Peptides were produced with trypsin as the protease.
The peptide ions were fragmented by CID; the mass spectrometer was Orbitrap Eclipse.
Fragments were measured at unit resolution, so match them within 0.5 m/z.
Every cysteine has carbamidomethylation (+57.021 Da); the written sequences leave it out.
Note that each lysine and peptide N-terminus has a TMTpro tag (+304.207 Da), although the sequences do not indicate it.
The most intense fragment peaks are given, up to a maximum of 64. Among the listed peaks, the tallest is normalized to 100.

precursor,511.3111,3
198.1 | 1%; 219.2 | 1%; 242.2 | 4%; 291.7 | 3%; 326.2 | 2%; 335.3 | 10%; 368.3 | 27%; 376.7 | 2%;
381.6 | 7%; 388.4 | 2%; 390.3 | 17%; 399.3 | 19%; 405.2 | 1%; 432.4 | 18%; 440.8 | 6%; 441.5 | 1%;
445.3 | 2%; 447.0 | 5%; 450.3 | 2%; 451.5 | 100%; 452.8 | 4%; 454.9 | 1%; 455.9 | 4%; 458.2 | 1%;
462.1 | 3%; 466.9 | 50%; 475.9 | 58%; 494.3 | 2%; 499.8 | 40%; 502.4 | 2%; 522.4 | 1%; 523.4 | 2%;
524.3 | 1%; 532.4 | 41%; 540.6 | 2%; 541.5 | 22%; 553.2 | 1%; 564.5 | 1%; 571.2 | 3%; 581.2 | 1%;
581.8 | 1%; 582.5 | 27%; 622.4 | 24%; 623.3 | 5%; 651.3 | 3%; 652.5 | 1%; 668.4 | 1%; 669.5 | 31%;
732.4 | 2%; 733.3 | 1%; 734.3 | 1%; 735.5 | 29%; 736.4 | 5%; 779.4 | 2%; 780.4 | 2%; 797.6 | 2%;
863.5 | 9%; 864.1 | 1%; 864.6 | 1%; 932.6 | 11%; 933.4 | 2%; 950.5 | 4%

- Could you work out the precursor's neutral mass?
  The expression (m/z − 1.00728) × 3 evaluates to 1530.911 Da.

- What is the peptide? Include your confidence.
  FGLIQSMK
Confidence in the match: 99%

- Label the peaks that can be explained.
  291.7 y2(2+)
335.3 y3(2+)
368.3 b4(2+)
390.3 y4-18(2+)
399.3 y4(2+)
432.4 b5(2+)
447.0 y5-18(2+)
451.5 y1
455.9 y5(2+)
466.9 b6-18(2+)
475.9 b6(2+)
582.5 y2
622.4 b3
623.3 b3 13C
651.3 y3-18
652.5 y3-18 13C
669.5 y3
735.5 b4
736.4 b4 13C
797.6 y4
863.5 b5
932.6 b6-18
933.4 b6-18 13C
950.5 b6

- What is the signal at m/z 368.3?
  Ion: b4(2+). m/z: 368.3. Corresponds to the first 4 residues (FGLI), charge 2+.

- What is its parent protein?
  IST1 homolog (Ist1, Q9CX00), residues 83 to 90.